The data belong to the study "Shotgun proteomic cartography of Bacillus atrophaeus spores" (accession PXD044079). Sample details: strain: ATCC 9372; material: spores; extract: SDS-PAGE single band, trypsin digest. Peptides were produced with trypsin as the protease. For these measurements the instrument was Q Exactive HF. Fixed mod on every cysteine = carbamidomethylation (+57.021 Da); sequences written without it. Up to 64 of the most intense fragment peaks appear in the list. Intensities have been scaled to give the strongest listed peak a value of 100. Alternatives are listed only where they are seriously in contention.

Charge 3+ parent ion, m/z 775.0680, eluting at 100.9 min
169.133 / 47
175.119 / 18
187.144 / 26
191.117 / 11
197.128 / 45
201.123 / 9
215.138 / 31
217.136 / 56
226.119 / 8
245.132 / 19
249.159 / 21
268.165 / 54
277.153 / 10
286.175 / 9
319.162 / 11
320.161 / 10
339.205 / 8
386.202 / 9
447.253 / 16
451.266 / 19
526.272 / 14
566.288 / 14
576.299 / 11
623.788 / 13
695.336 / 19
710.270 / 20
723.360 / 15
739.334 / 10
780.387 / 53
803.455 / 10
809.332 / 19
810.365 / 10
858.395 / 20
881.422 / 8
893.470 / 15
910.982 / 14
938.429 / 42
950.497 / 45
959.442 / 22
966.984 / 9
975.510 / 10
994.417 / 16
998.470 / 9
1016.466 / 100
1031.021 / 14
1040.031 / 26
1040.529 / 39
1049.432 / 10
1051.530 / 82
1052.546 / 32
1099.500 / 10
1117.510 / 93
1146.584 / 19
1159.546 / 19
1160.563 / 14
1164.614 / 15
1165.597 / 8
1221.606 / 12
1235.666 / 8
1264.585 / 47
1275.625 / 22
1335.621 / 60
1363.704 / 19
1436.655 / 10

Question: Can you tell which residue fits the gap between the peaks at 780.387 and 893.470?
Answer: With a residue mass of 113.084, leucine or isoleucine (L/I) matches the gap of 113.083.

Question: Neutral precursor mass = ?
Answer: In daltons, 2322.182, from (m/z − 1.00728) × 3.

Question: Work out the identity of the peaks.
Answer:
217.136  a2
245.132  b2
319.162  y3
447.253  y4
526.272  y10²⁺
576.299  y5
723.360  y6
780.387  y7
893.470  y8
910.982  y18²⁺
950.497  y9
966.984  y19-NH3²⁺
975.510  y19²⁺
1031.021  y20-H2O²⁺
1040.031  y20²⁺
1040.529  y20²⁺ isotope
1051.530  y10
1159.546  b11
1164.614  y11
1235.666  y12
1363.704  y14

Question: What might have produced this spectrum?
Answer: LMEETDKIGAALTGLGFEKGDK
Chance of being right: 99%
Apparently also in the isolation window: ITAFTGTYEDYLR (2+), giving y1 175.119, b2 215.138, b3 286.175, y3 451.266, y4 566.288, y5 695.336, y6 858.395, y7 959.442, y8 1016.466, y9 1117.510, y10 1264.585, y11 1335.621, y12 1436.655